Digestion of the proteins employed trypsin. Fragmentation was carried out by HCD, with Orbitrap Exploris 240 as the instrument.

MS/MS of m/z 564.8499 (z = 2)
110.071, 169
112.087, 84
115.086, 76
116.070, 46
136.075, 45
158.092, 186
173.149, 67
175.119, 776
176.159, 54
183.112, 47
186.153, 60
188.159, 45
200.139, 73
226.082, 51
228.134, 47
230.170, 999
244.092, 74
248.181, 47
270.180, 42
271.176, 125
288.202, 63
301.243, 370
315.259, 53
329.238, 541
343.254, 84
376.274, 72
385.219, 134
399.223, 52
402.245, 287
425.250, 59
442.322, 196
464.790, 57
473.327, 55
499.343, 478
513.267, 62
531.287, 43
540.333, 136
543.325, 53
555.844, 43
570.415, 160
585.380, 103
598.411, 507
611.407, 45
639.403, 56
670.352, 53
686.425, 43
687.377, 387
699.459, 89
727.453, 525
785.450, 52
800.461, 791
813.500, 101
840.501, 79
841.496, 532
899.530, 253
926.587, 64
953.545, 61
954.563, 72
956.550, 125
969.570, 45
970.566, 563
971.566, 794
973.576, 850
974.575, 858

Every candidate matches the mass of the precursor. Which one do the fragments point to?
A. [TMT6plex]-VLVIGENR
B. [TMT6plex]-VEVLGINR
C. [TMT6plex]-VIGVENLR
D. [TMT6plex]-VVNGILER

[TMT6plex]-VIGVENLR (C).

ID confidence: 99%
Labelled peaks:
m/z 175.119: y1
m/z 288.202: y2
m/z 402.245: y3
m/z 531.287: y4
m/z 687.377: y6
m/z 800.461: y7
m/z 329.238: b1
m/z 442.322: b2
m/z 499.343: b3
m/z 598.411: b4
m/z 727.453: b5
m/z 841.496: b6
m/z 158.092: y1-NH3
m/z 271.176: y2-NH3
m/z 385.219: y3-NH3
m/z 670.352: y6-NH3
m/z 301.243: a1
m/z 570.415: a4
m/z 699.459: a5
m/z 813.500: a6
m/z 555.844: p-H2O++
m/z 200.139: internal-NL-CO
m/z 226.082: internal-EN-H2O
m/z 228.134: internal-NL
m/z 244.092: internal-EN
m/z 270.180: internal-IGV
m/z 399.223: internal-IGVE
m/z 112.087: immonium R-NH3
m/z 230.170: whole tag